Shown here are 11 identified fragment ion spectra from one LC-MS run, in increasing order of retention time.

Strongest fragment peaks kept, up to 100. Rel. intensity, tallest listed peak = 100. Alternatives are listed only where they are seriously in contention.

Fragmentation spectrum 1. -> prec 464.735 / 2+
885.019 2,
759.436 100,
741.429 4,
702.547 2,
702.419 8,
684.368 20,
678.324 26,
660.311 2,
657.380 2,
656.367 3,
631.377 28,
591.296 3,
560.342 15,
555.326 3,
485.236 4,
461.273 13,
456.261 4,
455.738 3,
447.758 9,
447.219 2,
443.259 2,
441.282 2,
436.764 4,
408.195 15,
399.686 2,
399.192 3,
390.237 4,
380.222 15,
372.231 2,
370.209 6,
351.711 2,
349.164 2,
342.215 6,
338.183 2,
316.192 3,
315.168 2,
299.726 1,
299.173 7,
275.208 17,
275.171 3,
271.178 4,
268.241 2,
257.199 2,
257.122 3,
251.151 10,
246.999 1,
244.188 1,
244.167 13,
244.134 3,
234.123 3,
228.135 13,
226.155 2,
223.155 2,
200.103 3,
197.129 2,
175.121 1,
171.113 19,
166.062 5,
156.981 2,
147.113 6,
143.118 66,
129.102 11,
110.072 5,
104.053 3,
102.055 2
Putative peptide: LHSIEC[+71.0371]R - 0.90
Interpreted peaks: 175.121: y1, 349.164: y2, 591.296: y4, 678.324: y5, 408.195: y6(2+), 251.151: b2, 338.183: b3, 660.311: y5-H2O, 399.192: y6-H2O(2+), 399.686: y6-NH3(2+), 223.155: a2, 455.738: p-H2O(2+), 102.055: immonium E, 110.072: immonium H
Likely interfering peptide: GIGAAVADKK, charge 2, m/z 465.27; its peaks: 147.113: y1, 171.113: b2, 228.135: b3, 275.208: y2, 299.173: b4, 370.209: b5, 390.237: y3, 461.273: y4, 560.342: y5, 631.377: y6, 702.419: y7, 759.436: y8

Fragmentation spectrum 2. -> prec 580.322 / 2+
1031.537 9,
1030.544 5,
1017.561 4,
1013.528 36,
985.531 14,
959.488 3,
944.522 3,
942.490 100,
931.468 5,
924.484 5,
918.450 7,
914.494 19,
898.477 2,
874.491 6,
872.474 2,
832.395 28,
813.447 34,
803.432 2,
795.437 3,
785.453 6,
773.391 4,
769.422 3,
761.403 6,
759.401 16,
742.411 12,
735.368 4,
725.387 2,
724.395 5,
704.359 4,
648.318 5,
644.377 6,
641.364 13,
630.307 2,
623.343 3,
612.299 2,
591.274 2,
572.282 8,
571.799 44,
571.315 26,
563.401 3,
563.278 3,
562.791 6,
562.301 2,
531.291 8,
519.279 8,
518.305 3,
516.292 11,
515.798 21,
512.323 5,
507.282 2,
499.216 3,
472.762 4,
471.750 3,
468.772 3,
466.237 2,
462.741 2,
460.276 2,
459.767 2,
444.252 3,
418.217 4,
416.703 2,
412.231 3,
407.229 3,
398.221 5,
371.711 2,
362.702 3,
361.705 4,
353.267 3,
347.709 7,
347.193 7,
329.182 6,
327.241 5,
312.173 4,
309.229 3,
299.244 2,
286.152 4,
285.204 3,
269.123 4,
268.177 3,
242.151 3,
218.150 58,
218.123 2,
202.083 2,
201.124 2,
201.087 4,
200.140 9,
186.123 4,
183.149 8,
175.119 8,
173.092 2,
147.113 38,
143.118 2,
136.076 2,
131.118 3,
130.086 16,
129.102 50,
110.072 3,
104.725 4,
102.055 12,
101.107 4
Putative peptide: ERIIETAEAK - 0.99
Mods: none | Monoisotopic mass: 1158.6245 Da
Interpreted peaks: 147.113: y1, 218.150: y2, 347.193: y3, 519.279: y5, 648.318: y6, 761.403: y7, 874.491: y8, 515.798: y9(2+), 286.152: b2, 512.323: b4, 641.364: b5, 742.411: b6, 371.711: b6(2+), 813.447: b7, 407.229: b7(2+), 942.490: b8, 471.750: b8(2+), 1013.528: b9, 129.102: y1-H2O, 130.086: y1-NH3, 200.140: y2-H2O, 201.124: y2-NH3, 329.182: y3-H2O, 630.307: y6-H2O, 507.282: y9-NH3(2+), 269.123: b2-NH3, 724.395: b6-H2O, 725.387: b6-NH3, 362.702: b6-H2O(2+), 795.437: b7-H2O, 398.221: b7-H2O(2+), 924.484: b8-H2O, 462.741: b8-H2O(2+), 102.055: a1, 785.453: a7, 914.494: a8, 985.531: a9, 571.315: p-H2O(2+), 173.092: TA internal, 201.087: AE internal, 101.107: immonium K
Likely interfering peptide: ESGKDIIQDR, charge 2, m/z 580.80; its peaks: 175.119: y1, 531.291: y4, 644.377: y5, 759.401: y6, 944.522: y8

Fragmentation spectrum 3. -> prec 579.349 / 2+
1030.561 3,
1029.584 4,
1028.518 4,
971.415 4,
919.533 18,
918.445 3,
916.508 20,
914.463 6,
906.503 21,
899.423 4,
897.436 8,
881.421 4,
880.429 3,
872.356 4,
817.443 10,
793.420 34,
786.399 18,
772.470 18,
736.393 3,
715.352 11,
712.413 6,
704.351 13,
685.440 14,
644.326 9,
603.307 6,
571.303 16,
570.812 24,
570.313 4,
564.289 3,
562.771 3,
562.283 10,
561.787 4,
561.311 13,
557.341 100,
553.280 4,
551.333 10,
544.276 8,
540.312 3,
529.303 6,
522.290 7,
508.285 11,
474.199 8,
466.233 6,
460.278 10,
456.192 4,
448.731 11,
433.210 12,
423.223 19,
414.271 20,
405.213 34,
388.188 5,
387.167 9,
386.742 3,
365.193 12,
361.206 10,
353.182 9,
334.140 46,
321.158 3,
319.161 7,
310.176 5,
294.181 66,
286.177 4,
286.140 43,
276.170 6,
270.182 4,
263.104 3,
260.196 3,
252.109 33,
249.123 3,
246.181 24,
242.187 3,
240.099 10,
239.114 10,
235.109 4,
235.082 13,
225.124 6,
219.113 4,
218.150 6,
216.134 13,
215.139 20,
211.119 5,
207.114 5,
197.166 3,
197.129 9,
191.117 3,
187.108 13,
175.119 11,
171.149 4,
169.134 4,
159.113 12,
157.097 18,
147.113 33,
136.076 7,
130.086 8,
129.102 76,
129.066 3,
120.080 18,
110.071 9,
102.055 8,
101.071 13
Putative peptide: KIVITGGPSTGK - 0.90
Mods: none | Monoisotopic mass: 1156.6816 Da
Interpreted peaks: 147.113: y1, 603.307: y7, 704.351: y8, 817.443: y9, 916.508: y10, 1029.584: y11, 242.187: b2, 129.102: y1-H2O, 130.086: y1-NH3, 187.108: y2-NH3

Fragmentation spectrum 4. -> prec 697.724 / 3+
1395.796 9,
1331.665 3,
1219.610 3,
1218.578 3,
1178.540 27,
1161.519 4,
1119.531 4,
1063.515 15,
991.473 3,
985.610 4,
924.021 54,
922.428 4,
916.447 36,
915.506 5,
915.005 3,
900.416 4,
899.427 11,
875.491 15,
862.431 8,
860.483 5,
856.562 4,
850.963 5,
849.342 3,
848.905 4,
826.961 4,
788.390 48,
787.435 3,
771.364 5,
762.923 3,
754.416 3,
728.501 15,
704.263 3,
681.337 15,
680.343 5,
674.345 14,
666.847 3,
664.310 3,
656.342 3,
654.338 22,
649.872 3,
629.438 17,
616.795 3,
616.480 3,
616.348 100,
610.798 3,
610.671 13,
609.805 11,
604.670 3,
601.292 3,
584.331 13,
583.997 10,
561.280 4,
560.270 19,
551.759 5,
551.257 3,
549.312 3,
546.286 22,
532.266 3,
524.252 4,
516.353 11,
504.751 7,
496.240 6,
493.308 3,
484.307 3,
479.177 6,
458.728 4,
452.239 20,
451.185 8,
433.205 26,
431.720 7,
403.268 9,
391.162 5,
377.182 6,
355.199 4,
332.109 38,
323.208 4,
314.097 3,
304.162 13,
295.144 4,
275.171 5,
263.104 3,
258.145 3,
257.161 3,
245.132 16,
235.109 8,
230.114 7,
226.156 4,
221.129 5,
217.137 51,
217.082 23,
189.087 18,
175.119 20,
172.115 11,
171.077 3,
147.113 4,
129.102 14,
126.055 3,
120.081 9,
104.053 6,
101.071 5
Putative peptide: MLPPKEPPTDEQVILKQK - 0.99
Mods: none | Monoisotopic mass: 2090.1446 Da
Interpreted peaks: 147.113: y1, 275.171: y2, 403.268: y3, 516.353: y4, 629.438: y5, 728.501: y6, 856.562: y7, 985.610: y8, 493.308: y8(2+), 649.872: y11(2+), 1395.796: y12, 762.923: y13(2+), 826.961: y14(2+), 875.491: y15(2+), 583.997: y15(3+), 924.021: y16(2+), 616.348: y16(3+), 245.132: b2, 129.102: y1-H2O, 257.161: y2-H2O, 258.145: y2-NH3, 484.307: y8-H2O(2+), 754.416: y13-NH3(2+), 915.005: y16-H2O(2+), 915.506: y16-NH3(2+), 1218.578: b11-NH3, 217.137: a2, 323.208: PPK internal, 355.199: PKE internal, 101.071: immonium Q, 104.053: immonium M, 584.331: y15(3+) M+1
Likely interfering peptide: SEDFQNQIEER, charge 2, m/z 697.81; its peaks: 175.119: y1, 217.082: b2, 304.162: y2, 332.109: b3, 433.205: y3, 479.177: b4, 546.286: y4, 674.345: y5, 788.390: y6, 849.342: b7, 916.447: y7, 1063.515: y8, 1178.540: y9

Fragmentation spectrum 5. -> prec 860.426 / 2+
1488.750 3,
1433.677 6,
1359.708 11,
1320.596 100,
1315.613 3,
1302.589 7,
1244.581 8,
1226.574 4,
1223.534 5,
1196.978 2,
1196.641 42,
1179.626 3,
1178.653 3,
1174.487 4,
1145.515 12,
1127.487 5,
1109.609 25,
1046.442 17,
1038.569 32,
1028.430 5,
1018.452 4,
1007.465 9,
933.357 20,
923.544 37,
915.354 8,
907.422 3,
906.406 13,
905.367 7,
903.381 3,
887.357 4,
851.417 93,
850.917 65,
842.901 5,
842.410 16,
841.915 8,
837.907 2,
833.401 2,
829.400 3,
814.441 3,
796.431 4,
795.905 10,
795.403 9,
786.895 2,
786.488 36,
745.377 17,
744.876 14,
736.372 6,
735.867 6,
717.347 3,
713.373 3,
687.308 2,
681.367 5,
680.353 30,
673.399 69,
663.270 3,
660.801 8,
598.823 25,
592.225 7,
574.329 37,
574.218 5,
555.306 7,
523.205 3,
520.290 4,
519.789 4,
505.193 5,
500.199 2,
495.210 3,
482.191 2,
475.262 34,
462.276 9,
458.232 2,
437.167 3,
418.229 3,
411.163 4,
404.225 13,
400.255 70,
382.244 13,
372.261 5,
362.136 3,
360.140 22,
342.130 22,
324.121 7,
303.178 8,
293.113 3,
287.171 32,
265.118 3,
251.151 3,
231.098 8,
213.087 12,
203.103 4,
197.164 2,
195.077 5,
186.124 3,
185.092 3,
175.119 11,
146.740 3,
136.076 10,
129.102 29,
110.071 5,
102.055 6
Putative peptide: ETEYSADHIVVATGAR isolated at M+1 - 0.90
Mods: none | Monoisotopic mass: 1717.8271 Da
Interpreted peaks: 175.119: y1, 303.178: y3, 404.225: y4, 475.262: y5, 574.329: y6, 673.399: y7, 786.488: y8, 923.544: y9, 462.276: y9(2+), 1038.569: y10, 519.789: y10(2+), 1109.609: y11, 555.306: y11(2+), 1196.641: y12, 598.823: y12(2+), 1359.708: y13, 680.353: y13(2+), 1488.750: y14, 744.876: y14(2+), 795.403: y15(2+), 231.098: b2, 360.140: b3, 523.205: b4, 933.357: b8, 1046.442: b9, 1145.515: b10, 1244.581: b11, 1315.613: b12, 458.232: y5-NH3, 735.867: y14-H2O(2+), 786.895: y15-NH3(2+), 213.087: b2-H2O, 342.130: b3-H2O, 505.193: b4-H2O, 592.225: b5-H2O, 663.270: b6-H2O, 915.354: b8-H2O, 1028.430: b9-H2O, 1226.574: b11-H2O, 102.055: a1, 203.103: a2, 495.210: a4, 905.367: a8, 1018.452: a9, 850.917: p-H2O(2+), 851.417: p-NH3(2+), 251.151: HI internal, 265.118: EY-CO internal, 293.113: EY internal, 411.163: SADH internal, 437.167: YSAD internal, 110.071: immonium H, 136.076: immonium Y, 520.290: y10(2+) M+1, 736.372: y14-H2O(2+) M+1, 745.377: y14(2+) M+1, 795.905: y15(2+) M+1

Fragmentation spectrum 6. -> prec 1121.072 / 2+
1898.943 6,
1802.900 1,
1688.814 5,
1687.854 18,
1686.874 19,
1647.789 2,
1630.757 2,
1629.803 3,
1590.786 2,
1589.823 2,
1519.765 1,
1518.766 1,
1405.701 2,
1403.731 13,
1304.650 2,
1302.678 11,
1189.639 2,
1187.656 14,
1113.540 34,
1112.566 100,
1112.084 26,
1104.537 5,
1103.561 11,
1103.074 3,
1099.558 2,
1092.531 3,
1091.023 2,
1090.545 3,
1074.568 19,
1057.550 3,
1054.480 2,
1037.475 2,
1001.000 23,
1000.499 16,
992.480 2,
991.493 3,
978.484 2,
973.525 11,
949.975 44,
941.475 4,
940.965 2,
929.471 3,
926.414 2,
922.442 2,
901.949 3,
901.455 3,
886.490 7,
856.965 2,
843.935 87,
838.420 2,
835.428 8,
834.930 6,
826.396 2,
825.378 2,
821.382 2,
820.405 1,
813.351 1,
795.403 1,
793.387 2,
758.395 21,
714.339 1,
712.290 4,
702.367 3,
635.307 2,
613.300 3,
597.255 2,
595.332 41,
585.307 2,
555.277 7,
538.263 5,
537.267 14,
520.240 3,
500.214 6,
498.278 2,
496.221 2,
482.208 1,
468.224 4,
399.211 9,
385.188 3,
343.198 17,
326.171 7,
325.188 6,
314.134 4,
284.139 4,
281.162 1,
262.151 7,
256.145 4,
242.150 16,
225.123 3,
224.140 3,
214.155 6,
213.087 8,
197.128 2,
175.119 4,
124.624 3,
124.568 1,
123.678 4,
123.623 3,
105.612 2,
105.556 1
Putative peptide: QLTPDPWTDITSKYPVHSR - 0.99
Mods: none | Monoisotopic mass: 2240.1226 Da
Interpreted peaks: 175.119: y1, 262.151: y2, 399.211: y3, 498.278: y4, 595.332: y5, 758.395: y6, 886.490: y7, 973.525: y8, 1074.568: y9, 1187.656: y10, 1302.678: y11, 1403.731: y12, 702.367: y12(2+), 795.403: y13(2+), 1686.874: y14, 843.935: y14(2+), 901.455: y15(2+), 1898.943: y16, 949.975: y16(2+), 1000.499: y17(2+), 242.150: b2, 343.198: b3, 555.277: b5, 1054.480: b9, 1057.550: y9-NH3, 834.930: y14-H2O(2+), 835.428: y14-NH3(2+), 940.965: y16-H2O(2+), 991.493: y17-H2O(2+), 224.140: b2-H2O, 225.123: b2-NH3, 325.188: b3-H2O, 326.171: b3-NH3, 537.267: b5-H2O, 635.307: b6-NH3, 820.405: b7-H2O, 821.382: b7-NH3, 214.155: a2, 1112.566: p-NH3(2+), 197.128: PV internal, 213.087: PD internal, 256.145: PW-CO internal, 284.139: PW internal, 314.134: TPD internal, 385.188: PWT internal, 496.221: PDPW internal, 500.214: DPWT internal, 613.300: PWTDI internal, 712.290: PDPWTD internal, 901.949: y15(2+) M+1, 941.475: y16-H2O(2+) M+1, 1001.000: y17(2+) M+1

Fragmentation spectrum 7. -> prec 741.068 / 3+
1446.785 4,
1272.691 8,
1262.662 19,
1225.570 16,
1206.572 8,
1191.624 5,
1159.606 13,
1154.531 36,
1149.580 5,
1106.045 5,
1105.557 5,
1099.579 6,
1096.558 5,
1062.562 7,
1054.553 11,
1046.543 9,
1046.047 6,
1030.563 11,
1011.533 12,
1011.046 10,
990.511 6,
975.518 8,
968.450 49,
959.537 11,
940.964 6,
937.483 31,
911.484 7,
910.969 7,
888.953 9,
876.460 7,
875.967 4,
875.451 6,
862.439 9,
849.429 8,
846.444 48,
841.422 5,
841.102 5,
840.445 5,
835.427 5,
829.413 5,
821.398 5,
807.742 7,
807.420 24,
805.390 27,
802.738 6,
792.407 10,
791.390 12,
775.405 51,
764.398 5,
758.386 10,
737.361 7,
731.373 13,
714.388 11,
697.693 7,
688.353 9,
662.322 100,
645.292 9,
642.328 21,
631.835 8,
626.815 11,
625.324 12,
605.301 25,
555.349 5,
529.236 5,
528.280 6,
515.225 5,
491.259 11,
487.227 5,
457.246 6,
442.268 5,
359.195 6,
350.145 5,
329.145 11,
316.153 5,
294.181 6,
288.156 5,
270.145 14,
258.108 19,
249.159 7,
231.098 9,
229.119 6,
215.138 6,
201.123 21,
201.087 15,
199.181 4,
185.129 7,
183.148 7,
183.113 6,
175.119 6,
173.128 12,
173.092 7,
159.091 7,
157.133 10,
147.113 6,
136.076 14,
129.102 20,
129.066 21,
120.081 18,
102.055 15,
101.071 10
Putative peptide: ISSLADAYKIEAIAIGNGTASR - 0.99
Mods: none | Monoisotopic mass: 2220.1750 Da
Interpreted peaks: 175.119: y1, 491.259: y5, 605.301: y6, 662.322: y7, 775.405: y8, 846.444: y9, 1030.563: y11, 1159.606: y12, 1272.691: y13, 1011.046: y20(2+), 1054.553: y21(2+), 201.123: b2, 288.156: b3, 821.398: b8, 1191.624: b11, 1262.662: b12, 631.835: b12(2+), 1446.785: b14, 645.292: y7-NH3, 758.386: y8-NH3, 829.413: y9-NH3, 1046.047: y21-NH3(2+), 183.113: b2-H2O, 270.145: b3-H2O, 173.128: a2, 258.108: ADA internal, 359.195: SSLA internal, 442.268: KIEA internal, 102.055: immonium E, 136.076: immonium Y, 1046.543: y21-NH3(2+) M+1

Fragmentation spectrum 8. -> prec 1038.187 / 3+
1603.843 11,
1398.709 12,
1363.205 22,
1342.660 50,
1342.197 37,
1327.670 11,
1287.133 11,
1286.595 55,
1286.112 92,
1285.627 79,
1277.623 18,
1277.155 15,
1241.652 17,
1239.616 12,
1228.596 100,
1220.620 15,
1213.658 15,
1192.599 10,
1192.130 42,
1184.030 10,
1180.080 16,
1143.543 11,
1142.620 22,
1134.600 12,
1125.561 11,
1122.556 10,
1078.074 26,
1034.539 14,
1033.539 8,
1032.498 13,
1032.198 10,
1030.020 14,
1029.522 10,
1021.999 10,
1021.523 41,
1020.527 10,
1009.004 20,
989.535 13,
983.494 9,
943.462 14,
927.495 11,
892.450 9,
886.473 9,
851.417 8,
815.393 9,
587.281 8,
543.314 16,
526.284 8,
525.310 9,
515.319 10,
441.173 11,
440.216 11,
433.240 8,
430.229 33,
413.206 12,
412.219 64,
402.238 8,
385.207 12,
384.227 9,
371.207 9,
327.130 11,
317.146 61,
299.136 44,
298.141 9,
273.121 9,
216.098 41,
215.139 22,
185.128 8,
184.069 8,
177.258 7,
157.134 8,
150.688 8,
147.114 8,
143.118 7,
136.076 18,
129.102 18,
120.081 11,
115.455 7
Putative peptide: TNTLINPDNIFIEEGAKVEYC[+71.0371]MLNATK - 0.90
Interpreted peaks: 147.114: y1, 433.240: y4, 851.417: y7, 1009.004: y17(2+), 1122.556: y19(2+), 1180.080: y20(2+), 1228.596: y21(2+), 1285.627: y22(2+), 1398.709: y24(2+), 216.098: b2, 317.146: b3, 430.229: b4, 543.314: b5, 983.494: b9, 129.102: y1-H2O, 299.136: b3-H2O, 412.219: b4-H2O, 413.206: b4-NH3, 525.310: b5-H2O, 526.284: b5-NH3, 402.238: a4, 515.319: a5, 1032.198: p-H2O(3+), 1032.498: p-NH3(3+), 215.139: TL internal, 327.130: NPD internal, 440.216: INPD internal, 441.173: NPDN internal, 587.281: PDNIF internal, 120.081: immonium F, 136.076: immonium Y

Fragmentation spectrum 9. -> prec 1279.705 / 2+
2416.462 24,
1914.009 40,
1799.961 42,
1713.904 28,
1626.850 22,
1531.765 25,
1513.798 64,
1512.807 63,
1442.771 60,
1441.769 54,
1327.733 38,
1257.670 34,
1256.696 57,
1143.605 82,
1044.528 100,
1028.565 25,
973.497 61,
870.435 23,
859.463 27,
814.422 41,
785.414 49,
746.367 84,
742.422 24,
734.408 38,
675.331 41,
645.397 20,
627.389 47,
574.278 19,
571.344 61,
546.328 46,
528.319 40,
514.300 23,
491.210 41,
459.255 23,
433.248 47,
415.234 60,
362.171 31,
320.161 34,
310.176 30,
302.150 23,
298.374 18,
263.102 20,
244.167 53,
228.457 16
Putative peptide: FATILVNSSLANAIVANIATDNTPK - 0.90
Mods: none | Monoisotopic mass: 2557.3752 Da
Interpreted peaks: 244.167: y2, 459.255: y4, 574.278: y5, 675.331: y6, 746.367: y7, 859.463: y8, 973.497: y9, 1044.528: y10, 1143.605: y11, 1256.696: y12, 1327.733: y13, 1441.769: y14, 1512.807: y15, 1799.961: y18, 1914.009: y19, 320.161: b3, 433.248: b4, 546.328: b5, 645.397: b6, 302.150: b3-H2O, 415.234: b4-H2O, 528.319: b5-H2O, 627.389: b6-H2O, 742.422: b7-NH3, 1028.565: b10-H2O, 1442.771: y14 M+1, 1513.798: y15 M+1

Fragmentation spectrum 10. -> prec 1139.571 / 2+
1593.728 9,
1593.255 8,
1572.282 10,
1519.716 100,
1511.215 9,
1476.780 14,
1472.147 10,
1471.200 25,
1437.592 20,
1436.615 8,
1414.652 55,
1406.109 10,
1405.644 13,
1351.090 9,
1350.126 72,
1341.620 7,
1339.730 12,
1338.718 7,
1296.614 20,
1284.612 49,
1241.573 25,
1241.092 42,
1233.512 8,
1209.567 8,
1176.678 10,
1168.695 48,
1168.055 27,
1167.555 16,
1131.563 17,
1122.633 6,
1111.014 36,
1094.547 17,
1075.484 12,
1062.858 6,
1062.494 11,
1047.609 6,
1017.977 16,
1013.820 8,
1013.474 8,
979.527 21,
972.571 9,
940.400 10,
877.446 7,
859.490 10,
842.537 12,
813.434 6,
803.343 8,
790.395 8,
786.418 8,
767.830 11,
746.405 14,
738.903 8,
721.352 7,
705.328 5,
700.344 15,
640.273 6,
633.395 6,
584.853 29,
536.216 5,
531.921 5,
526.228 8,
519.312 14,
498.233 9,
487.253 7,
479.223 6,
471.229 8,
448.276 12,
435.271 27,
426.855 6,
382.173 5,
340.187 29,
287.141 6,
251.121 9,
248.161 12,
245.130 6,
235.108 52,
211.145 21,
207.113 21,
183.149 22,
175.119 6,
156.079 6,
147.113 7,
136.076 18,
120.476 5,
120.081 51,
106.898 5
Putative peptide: (pyro)-QDWINYHYEGFPLIASLTK - 0.90
Mods: cyclisation to pyroglutamate on the N-terminus | Monoisotopic mass: 2277.1106 Da
Interpreted peaks: 147.113: y1, 248.161: y2, 448.276: y4, 519.312: y5, 842.537: y8, 1338.718: y12, 526.228: b4, 640.273: b5, 803.343: b6, 940.400: b7, 1436.615: b11, 972.571: y9-NH3, 498.233: a4, 120.081: immonium F, 136.076: immonium Y

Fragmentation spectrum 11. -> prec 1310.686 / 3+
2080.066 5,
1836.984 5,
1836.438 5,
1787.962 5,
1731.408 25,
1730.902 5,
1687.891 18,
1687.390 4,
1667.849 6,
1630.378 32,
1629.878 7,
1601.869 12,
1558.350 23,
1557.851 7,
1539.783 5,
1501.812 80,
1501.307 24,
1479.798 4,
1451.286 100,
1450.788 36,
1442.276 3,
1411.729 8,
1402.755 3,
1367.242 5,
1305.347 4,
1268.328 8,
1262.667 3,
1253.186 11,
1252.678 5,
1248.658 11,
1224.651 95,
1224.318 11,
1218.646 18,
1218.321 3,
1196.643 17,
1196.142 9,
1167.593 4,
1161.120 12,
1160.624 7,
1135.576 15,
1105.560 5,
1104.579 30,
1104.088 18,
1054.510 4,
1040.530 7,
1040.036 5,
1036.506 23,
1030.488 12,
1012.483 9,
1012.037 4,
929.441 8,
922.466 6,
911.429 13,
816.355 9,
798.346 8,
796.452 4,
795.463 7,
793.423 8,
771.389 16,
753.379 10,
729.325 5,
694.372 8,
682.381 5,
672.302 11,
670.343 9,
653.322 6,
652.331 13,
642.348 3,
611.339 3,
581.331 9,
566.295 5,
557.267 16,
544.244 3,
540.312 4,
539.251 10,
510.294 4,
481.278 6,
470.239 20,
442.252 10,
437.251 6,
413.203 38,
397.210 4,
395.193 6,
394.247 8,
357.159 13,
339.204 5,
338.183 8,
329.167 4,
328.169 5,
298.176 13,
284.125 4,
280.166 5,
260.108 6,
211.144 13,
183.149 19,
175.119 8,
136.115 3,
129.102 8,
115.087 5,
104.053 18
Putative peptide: AGMPLSDGSITPADILAIKGPSAVQQYLVNEVQEVYR - 0.99
Mods: none | Monoisotopic mass: 3929.0245 Da
Interpreted peaks: 175.119: y1, 338.183: y2, 437.251: y3, 566.295: y4, 793.423: y6, 397.210: y6(2+), 922.466: y7, 1036.506: y8, 1135.576: y9, 1248.658: y10, 1411.729: y11, 1667.849: y13, 1040.036: y18(2+), 1104.088: y19(2+), 1160.624: y20(2+), 1252.678: y22(2+), 1450.788: y26(2+), 1501.307: y27(2+), 1557.851: y28(2+), 1629.878: y30(2+), 1687.390: y31(2+), 1730.902: y32(2+), 1224.318: y34(3+), 260.108: b3, 357.159: b4, 470.239: b5, 672.302: b7, 729.325: b8, 816.355: b9, 929.441: b10, 1030.488: b11, 1539.783: b16, 1196.142: b25(2+), 1442.276: y26-NH3(2+), 798.346: b9-H2O, 911.429: b10-H2O, 1012.483: b11-H2O, 329.167: a4, 442.252: a5, 280.166: PLS-H2O internal, 284.125: PAD internal, 298.176: PLS internal, 413.203: PLSD internal, 510.294: PADIL internal, 581.331: PADILA internal, 104.053: immonium M, 1040.530: y18(2+) M+1, 1161.120: y20(2+) M+1, 1196.643: b25(2+) M+1, 1253.186: y22(2+) M+1, 1451.286: y26(2+) M+1, 1501.812: y27(2+) M+1, 1558.350: y28(2+) M+1

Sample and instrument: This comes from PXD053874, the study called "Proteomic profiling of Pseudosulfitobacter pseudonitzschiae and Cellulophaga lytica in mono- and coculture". Organisms in this study: Cellulophaga lytica and Pseudosulfitobacter pseudonitzschiae. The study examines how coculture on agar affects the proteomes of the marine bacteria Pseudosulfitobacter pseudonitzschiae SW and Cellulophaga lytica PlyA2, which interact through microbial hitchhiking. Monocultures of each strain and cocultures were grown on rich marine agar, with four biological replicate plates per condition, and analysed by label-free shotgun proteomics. Sample conditions: material: cells from agar colonies; medium: RMAR agar (1.2% agar). Peptides were produced with trypsin as the protease. These are HCD spectra acquired on Orbitrap Exploris 480.